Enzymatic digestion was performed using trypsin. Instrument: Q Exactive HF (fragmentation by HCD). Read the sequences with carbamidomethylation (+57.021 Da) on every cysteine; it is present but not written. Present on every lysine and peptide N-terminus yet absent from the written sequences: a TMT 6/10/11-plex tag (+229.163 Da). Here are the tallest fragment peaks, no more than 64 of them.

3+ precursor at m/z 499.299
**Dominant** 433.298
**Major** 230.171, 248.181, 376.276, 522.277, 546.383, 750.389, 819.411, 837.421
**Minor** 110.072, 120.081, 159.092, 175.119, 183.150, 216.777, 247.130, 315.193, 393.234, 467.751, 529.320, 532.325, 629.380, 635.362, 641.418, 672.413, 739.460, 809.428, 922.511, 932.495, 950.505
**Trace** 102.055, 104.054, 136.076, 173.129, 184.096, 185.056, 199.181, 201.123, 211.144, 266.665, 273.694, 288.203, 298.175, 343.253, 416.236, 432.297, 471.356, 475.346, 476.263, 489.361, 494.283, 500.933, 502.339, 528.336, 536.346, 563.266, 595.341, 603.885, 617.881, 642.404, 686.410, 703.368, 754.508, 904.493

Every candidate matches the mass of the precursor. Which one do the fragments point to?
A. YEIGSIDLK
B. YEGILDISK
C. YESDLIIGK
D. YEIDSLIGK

Choice D (YEIDSLIGK). Ion matches (b and y): 5 for A, 3 for B, 8 for C and 10 for D.

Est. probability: 99%
What each peak is: 376.276: y1 +K | 433.298: y2 +G | 546.383: y3 +I | 273.694: y3 2+ | 393.234: b1 +Y | 522.277: b2 +E | 635.362: b3 +I | 750.389: b4 +D | 837.421: b5 +S | 950.505: b6 +L | 819.411: b5-H2O | 932.495: b6-H2O | 494.283: a2 | 809.428: a5 | 922.511: a6 | 173.129: internal SL-CO | 201.123: internal SL | 102.055: imm. E | 136.076: imm. Y | 230.171: whole tag